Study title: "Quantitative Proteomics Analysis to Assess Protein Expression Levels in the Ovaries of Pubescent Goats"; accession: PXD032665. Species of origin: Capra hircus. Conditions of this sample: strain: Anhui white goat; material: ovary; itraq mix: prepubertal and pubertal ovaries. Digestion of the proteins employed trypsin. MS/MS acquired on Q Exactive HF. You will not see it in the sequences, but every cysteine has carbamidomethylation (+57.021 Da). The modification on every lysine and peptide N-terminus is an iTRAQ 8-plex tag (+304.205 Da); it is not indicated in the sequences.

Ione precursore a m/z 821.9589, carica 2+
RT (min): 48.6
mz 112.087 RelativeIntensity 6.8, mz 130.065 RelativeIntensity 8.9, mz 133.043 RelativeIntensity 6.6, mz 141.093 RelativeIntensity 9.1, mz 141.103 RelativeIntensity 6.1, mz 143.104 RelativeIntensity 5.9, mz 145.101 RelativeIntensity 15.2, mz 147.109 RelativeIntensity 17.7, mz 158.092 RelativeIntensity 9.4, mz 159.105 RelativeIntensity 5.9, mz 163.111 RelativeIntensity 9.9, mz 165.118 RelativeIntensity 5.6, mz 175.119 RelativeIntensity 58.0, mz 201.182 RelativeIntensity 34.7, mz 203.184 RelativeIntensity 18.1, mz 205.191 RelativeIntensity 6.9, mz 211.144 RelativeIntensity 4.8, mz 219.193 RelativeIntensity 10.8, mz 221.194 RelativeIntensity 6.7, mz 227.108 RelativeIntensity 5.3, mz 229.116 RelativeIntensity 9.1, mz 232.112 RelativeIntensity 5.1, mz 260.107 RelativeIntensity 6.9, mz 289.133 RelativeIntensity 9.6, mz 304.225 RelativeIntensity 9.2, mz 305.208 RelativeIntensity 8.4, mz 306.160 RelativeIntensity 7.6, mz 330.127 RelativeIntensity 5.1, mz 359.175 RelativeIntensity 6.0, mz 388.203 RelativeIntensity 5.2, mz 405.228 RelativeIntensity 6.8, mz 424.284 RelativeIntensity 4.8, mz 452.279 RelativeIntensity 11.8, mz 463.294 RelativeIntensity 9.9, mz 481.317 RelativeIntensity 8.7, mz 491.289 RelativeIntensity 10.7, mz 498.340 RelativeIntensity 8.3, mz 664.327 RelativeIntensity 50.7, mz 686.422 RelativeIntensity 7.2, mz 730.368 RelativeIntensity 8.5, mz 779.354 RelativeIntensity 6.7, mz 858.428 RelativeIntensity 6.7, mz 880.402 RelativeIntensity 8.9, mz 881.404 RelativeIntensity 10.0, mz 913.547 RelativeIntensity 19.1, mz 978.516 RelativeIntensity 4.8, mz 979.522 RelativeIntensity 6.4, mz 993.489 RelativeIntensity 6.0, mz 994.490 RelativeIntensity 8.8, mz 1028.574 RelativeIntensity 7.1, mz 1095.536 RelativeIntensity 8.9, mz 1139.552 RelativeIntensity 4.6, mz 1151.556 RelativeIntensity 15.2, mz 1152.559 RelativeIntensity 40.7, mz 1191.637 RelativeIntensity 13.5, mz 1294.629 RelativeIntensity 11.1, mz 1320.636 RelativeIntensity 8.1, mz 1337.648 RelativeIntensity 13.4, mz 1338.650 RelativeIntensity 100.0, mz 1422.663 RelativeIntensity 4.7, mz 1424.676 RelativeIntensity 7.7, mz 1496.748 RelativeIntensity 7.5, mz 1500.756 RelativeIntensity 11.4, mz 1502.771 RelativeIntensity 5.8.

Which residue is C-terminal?
The residue is arginine (R).

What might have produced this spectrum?
#1 FYN[Deamidated]QVSTPLLR - 0.99

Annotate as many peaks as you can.
112.087: immonium R-NH3
158.092: y(1)-NH3
175.119: y(1)
424.284: a(1)
452.279: b(1)
481.317: y(4)-NH3
498.340: y(4)
686.422: y(6)
730.368: b(3)
858.428: b(4)
913.547: y(8)
1028.574: y(9)
1191.637: y(10)